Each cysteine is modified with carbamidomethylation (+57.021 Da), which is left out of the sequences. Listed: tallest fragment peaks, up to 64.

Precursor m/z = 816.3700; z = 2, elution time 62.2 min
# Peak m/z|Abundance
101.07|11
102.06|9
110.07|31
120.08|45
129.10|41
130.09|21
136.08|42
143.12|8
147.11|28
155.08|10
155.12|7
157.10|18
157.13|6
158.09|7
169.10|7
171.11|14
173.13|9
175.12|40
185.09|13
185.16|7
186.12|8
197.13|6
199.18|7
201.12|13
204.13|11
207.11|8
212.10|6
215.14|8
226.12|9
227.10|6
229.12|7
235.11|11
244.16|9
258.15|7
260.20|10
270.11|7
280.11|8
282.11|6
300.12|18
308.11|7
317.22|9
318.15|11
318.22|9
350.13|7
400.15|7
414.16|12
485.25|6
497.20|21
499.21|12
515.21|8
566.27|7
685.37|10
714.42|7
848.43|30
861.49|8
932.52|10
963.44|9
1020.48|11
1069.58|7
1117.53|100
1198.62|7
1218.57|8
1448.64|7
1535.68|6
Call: PSDNTPGDYSLYFR
ID confidence: near certain, 99%
Next best: none found
Mods: none
Precursor error: -0.6 ppm
Bond coverage: 10 of 13
Protein match: Ras GTPase-activating protein 1 (RASA1, P20936)
Residues: 378-391
Neutral mass: 1630.725 Da
Residues the ladder does not order: P1-S2, S10-L11, Y12-F13
Annotation:
mz,ion
120.08,imm. F
136.08,imm. Y
155.08,PG internal
157.10,a_2
158.09,y_1-NH3
173.13,SL-CO internal
175.12,y_1
185.09,b_2
201.12,SL internal
270.11,PGD internal
282.11,b_3-H2O
300.12,b_3
414.16,b_4
485.25,y_3
497.20,b_5-H2O
515.21,b_5
685.37,y_5
848.43,y_6
963.44,y_7
1020.48,y_8
1117.53,y_9
1218.57,y_10

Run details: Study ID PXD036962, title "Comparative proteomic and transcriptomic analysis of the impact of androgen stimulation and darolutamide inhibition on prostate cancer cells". The analysed material came from Homo sapiens. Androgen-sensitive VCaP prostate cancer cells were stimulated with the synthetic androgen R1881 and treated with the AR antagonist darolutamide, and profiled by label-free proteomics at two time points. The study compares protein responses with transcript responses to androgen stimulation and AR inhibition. VCaP cells lysed in 5% SDS, trypsin digestion (S-trap), high-pH reverse phase fractionation into 6 fractions, 2 h nanoLC-MS/MS on Q Exactive Plus, label-free quantification with MaxQuant. Conditions of this sample: strain: VCaP; material: prostate cancer cell line. The proteins were cleaved with trypsin. Instrument used: Q Exactive Plus. Fragmentation used: HCD.